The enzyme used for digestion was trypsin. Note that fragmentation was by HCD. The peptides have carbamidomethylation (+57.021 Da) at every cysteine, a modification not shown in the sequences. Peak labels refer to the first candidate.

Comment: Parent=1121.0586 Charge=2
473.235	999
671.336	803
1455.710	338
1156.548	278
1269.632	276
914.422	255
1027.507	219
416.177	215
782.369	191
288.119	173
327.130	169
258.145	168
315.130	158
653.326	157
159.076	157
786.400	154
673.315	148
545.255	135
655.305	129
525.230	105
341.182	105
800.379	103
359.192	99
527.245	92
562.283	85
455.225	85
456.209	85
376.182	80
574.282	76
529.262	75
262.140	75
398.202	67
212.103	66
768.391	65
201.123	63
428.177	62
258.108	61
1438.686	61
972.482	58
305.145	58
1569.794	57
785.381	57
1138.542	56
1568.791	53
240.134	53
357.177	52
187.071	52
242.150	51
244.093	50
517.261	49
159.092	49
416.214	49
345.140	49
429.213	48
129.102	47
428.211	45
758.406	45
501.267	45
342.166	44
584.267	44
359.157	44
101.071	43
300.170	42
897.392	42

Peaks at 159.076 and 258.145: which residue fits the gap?
The gap equals 99.069 and corresponds to valine (V), which has a residue mass of 99.068.

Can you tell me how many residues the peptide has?
20 residues in total.

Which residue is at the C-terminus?
Residue: lysine (K).

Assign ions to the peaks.
262.140 y2 +DK, 376.182 y3 +N, 473.235 y4 +P, 574.282 y5 +T, 671.336 y6 +P, 800.379 y7 +E, 914.422 y8 +N, 1027.507 y9 +I, 1156.548 y10 +Q[Deamidated], 1269.632 y11 +L, 1455.710 y12 +W, 1568.791 y13 +I, 159.076 b2 +TG, 258.145 b3 +V, 359.192 b4 +T, 416.214 b5 +G, 545.255 b6 +E, 673.315 b7 +Q, 786.400 b8 +I, 972.482 b9 +W, 129.102 y1-H2O, 359.157 y3-NH3, 455.225 y4-H2O, 456.209 y4-NH3, 653.326 y6-H2O, 782.369 y7-H2O, 897.392 y8-NH3, 1138.542 y10-H2O, 1438.686 y12-NH3, 240.134 b3-H2O, 341.182 b4-H2O, 398.202 b5-H2O, 527.245 b6-H2O, 655.305 b7-H2O, 768.391 b8-H2O, 517.261 a6, 758.406 a8, 187.071 int. GE, 201.123 int. VT, 212.103 int. PN, 242.150 int. QI, 244.093 int. NE, 258.108 int. EQ, 288.119 int. TGE, 300.170 int. IW, 315.130 int. GEQ, 327.130 int. PND, 357.177 int. Q[Deamidated]IN, 416.177 int. TGEQ, 428.177 int. TPND, 428.211 int. GEQI, 429.213 int. WLQ[Deamidated], 525.230 int. PTPND, 101.071 immonium Q, 159.092 immonium W, 1569.794 y13+i

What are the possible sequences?
TGVTGEQIWLQ[Deamidated]INEPTPNDK (near certain)